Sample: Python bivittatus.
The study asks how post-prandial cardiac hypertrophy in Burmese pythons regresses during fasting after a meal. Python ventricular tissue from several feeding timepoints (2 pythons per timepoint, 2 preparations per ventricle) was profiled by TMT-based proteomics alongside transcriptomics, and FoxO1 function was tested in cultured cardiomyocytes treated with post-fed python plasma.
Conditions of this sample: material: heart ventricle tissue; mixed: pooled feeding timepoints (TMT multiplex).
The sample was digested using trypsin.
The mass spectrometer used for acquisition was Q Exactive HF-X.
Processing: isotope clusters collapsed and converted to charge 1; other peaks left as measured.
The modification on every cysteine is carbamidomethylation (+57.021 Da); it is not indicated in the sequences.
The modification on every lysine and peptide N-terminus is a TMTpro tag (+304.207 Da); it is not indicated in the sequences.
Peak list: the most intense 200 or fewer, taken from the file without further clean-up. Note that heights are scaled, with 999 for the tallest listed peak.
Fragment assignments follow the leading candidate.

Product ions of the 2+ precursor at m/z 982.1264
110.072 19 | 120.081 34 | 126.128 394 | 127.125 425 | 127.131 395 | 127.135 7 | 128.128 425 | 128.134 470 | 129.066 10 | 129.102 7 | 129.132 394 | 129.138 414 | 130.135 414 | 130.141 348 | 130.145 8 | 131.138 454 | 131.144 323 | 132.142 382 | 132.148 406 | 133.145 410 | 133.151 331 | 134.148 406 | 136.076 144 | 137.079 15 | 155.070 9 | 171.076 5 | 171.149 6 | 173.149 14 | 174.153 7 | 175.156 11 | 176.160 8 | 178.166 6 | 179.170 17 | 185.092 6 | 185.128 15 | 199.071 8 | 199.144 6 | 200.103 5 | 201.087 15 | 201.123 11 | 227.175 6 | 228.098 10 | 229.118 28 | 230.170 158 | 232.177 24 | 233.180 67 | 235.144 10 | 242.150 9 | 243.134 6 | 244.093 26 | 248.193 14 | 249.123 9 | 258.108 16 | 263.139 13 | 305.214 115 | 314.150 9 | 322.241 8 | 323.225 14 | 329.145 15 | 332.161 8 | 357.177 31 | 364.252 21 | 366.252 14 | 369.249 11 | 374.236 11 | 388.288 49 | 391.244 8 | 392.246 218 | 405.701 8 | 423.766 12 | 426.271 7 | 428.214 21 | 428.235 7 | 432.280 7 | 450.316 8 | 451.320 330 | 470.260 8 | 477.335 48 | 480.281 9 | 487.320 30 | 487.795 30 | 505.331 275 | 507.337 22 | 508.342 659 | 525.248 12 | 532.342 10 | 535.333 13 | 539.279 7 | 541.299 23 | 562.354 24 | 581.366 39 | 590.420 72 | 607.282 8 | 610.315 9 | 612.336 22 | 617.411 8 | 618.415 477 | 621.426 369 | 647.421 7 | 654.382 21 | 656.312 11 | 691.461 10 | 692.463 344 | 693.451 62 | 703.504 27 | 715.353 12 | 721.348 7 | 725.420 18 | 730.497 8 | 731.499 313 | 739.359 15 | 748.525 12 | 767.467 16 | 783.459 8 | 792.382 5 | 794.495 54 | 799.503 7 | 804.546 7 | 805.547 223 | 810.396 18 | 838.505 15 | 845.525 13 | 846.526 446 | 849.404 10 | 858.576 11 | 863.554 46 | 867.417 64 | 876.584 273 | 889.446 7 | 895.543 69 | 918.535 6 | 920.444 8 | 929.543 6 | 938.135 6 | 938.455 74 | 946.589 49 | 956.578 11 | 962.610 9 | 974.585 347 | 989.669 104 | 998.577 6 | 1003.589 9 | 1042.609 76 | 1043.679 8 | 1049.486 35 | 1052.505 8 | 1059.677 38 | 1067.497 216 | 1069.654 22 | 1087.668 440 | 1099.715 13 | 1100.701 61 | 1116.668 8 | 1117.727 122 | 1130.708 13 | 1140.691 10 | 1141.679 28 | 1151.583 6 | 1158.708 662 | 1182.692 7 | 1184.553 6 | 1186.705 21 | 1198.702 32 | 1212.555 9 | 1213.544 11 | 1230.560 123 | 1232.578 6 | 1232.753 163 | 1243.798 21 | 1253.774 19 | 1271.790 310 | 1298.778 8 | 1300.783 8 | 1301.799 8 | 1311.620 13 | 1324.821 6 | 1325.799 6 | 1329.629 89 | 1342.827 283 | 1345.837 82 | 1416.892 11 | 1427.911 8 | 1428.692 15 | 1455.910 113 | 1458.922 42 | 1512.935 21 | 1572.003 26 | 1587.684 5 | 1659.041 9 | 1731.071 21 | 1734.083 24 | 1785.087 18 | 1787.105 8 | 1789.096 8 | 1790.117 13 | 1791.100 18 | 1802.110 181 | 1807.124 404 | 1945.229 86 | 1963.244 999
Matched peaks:
451.320: y1 +K
508.342: y2 +G
621.426: y3 +I
692.463: y4 +A
805.547: y5 +L
876.584: y6 +A
989.669: y7 +L
1117.727: y8 +Q
1232.753: y9 +D
1345.837: y10 +I
1458.922: y11 +L
1572.003: y12 +L
392.246: b1 +S
505.331: b2 +L
618.415: b3 +L
731.499: b4 +I
846.526: b5 +D
974.585: b6 +Q
1087.668: b7 +L
1158.708: b8 +A
1271.790: b9 +L
1342.827: b10 +A
1455.910: b11 +I
1512.935: b12 +G
1100.701: y8-NH3
487.320: b2-H2O
956.578: b6-H2O
1069.654: b7-H2O
1140.691: b8-H2O
1141.679: b8-NH3
1253.774: b9-H2O
1324.821: b10-H2O
1325.799: b10-NH3
364.252: a1
477.335: a2
590.420: a3
703.504: a4
946.589: a6
1059.677: a7
1130.708: a8
1243.798: a9
1427.911: a11
1963.244: prec
185.128: LA internal
201.123: ID-CO internal
227.175: LL internal
229.118: ID internal
242.150: QL internal
244.093: DQ internal
357.177: IDQ internal
369.249: LALA internal
426.271: QLAL internal
428.214: DQLA internal
470.260: LIDQ internal
305.214: intact tag
126.128: reporter ion
127.125: reporter ion
127.131: reporter ion
127.135: reporter ion
128.128: reporter ion
128.134: reporter ion
129.132: reporter ion
129.138: reporter ion
130.135: reporter ion
130.141: reporter ion
130.145: reporter ion
131.138: reporter ion
131.144: reporter ion
132.142: reporter ion
132.148: reporter ion
133.145: reporter ion
133.151: reporter ion
134.148: reporter ion
Assignment: SLLIDQLALAIGK
Estimated confidence: confident, 99%
Modifications: only the fixed ones
Mass error: +0.4 ppm
Bonds covered: 12 of 12
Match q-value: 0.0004
Organism: Python bivittatus
Precursor neutral mass: 1962.238 Da
Residues the ladder does not order: none